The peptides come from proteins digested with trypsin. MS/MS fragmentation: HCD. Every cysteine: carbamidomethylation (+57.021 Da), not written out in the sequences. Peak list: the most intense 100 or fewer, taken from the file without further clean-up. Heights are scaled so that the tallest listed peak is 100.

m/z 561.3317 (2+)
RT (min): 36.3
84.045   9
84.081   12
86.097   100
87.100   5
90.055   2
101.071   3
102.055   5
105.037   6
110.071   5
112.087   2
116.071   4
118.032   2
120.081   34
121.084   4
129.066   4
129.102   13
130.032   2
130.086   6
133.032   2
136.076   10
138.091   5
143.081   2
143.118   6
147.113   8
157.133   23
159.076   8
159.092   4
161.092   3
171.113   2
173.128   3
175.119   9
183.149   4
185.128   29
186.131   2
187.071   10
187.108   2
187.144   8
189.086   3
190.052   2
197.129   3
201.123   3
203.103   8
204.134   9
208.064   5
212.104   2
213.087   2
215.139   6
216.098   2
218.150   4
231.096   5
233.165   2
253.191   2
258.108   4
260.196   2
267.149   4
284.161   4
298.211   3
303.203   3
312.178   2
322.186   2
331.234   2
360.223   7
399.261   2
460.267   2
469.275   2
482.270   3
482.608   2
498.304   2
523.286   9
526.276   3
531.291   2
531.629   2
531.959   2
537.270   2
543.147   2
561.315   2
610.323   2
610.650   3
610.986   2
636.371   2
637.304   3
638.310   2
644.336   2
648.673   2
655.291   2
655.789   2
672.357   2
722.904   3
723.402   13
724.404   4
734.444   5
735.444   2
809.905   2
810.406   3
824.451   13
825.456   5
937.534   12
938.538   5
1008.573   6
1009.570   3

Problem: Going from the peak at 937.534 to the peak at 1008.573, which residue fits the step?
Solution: The residue mass of alanine (A) is 71.037, which matches the gap of 71.039.

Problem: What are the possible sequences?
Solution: IALTSIYGVGK (firm, 99%)

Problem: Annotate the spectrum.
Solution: 84.081 K-NH3 immonium, 86.097 L/I immonium, 87.100 L/I immonium 13C, 129.102 y1-H2O+, 130.086 y1-NH3+, 136.076 Y immonium, 147.113 y1+, 157.133 a2+, 161.092 TS-CO internal, 173.128 SI-CO internal, 185.128 b2+, 186.131 b2+ 13C, 187.108 y2-NH3+, 187.144 LT-CO internal, 189.086 TS internal, 197.129 LT-H2O internal, 201.123 SI internal, 204.134 y2+, 215.139 LT internal, 298.211 b3+, 303.203 y3+, 360.223 y4+, 399.261 b4+, 460.267 y9-H2O++, 469.275 y9++, 523.286 y5+, 636.371 y6+, 723.402 y7+, 724.404 y7+ 13C, 824.451 y8+, 825.456 y8+ 13C, 937.534 y9+, 938.538 y9+ 13C, 1008.573 y10+, 1009.570 y10+ 13C